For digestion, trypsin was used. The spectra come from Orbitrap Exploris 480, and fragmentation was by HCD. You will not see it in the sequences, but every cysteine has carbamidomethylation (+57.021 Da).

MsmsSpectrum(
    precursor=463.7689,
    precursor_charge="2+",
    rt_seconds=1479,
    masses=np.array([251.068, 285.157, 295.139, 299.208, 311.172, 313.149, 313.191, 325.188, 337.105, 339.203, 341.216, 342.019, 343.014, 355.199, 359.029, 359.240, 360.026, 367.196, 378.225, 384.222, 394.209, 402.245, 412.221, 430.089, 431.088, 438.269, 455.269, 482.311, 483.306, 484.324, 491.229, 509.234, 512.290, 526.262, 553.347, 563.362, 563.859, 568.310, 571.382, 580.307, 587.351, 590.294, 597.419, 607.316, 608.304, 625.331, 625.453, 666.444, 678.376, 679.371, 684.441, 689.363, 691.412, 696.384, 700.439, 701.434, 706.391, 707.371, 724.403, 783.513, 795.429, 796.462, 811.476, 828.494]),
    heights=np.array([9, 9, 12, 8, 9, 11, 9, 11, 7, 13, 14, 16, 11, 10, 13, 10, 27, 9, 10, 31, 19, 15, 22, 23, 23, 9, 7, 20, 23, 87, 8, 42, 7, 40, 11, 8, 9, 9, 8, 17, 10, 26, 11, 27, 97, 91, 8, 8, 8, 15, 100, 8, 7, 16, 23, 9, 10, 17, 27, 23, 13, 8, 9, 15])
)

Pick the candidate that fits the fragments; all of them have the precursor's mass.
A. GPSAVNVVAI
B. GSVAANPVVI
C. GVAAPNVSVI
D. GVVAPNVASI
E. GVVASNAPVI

A (GPSAVNVVAI). Matched b and y ions by option: 6 for A, 1 for B, 1 for C, 1 for D and 1 for E.

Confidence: 0.95
Matched peaks:
* 313.149 = b4
* 412.221 = b5
* 526.262 = b6
* 625.331 = b7
* 724.403 = b8
* 795.429 = b9
* 295.139 = b4-H2O
* 394.209 = b5-H2O
* 509.234 = b6-NH3
* 607.316 = b7-H2O
* 608.304 = b7-NH3
* 706.391 = b8-H2O
* 707.371 = b8-NH3
* 285.157 = a4
* 384.222 = a5
* 355.199 = internal PSAV
* 568.310 = internal PSAVNV